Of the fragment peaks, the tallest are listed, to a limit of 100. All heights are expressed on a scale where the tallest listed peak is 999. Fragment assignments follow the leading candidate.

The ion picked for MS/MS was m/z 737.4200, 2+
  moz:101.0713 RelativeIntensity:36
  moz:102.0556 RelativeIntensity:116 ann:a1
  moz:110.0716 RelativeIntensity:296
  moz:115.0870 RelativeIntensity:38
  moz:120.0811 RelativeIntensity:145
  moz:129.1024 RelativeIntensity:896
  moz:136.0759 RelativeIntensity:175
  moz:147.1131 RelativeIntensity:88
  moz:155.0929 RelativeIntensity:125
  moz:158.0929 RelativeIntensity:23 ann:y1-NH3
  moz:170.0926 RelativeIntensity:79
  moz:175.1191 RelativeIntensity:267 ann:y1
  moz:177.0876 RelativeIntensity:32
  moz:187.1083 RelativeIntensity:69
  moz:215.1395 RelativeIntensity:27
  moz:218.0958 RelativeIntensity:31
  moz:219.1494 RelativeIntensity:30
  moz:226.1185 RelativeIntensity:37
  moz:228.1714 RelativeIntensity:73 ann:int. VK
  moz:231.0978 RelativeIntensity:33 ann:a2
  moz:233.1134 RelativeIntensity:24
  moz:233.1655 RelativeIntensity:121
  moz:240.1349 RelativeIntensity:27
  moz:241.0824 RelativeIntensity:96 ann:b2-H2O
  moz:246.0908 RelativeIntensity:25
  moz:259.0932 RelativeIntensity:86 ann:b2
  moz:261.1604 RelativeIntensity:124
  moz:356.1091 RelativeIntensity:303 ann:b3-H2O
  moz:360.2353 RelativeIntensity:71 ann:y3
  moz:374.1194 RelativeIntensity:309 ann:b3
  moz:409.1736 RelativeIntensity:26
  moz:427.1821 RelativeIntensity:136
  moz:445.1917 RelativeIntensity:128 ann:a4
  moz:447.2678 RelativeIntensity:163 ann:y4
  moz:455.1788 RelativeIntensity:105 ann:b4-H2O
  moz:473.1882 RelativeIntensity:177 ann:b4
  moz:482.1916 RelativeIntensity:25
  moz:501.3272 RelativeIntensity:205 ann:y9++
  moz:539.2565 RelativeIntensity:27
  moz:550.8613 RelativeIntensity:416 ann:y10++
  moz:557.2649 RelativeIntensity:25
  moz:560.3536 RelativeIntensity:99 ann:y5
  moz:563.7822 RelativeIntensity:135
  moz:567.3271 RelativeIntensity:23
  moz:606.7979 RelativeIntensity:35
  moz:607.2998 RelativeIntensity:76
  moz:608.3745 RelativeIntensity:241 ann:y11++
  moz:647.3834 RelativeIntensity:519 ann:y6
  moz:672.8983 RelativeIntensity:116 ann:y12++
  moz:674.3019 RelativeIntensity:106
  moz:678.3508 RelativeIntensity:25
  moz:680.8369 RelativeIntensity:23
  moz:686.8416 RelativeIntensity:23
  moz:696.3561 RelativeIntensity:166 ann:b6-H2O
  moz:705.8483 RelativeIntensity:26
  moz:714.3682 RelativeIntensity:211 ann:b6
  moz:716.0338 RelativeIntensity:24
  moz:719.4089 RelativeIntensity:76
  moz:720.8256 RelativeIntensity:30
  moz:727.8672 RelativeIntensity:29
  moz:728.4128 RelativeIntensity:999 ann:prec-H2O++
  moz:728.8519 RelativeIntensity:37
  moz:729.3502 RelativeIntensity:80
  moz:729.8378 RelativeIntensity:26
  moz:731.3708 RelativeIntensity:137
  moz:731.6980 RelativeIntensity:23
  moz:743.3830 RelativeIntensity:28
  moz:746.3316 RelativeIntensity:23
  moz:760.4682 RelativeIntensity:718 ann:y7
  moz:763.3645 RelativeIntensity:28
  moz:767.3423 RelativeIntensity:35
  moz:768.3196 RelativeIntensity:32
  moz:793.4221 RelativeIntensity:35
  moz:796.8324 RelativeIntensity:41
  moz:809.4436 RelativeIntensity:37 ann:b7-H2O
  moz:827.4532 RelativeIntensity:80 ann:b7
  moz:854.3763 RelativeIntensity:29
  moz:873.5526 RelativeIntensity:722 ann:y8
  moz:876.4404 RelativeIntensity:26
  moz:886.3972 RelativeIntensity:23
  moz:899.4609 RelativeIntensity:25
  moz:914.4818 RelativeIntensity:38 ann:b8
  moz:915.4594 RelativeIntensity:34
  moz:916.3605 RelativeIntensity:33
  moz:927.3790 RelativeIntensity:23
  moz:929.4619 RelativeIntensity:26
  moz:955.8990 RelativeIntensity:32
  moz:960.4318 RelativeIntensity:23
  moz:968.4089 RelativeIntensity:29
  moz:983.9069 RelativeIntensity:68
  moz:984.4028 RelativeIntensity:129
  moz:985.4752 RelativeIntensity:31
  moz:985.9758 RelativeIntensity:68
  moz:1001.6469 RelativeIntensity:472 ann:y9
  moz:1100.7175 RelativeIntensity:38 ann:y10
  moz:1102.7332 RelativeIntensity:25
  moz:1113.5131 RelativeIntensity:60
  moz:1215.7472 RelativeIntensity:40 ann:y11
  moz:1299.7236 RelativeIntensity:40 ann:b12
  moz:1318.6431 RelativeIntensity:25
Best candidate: EEDVKLLSISGKR
Reliability: 99%
Modified residues: none | Mass error: +3.8 ppm | Bond coverage: 11 of 12 | From protein: Nucleophosmin (NPM1, P06748) | Organism: Homo sapiens

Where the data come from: Material from Homo sapiens was analysed. The fragmentation method was HCD.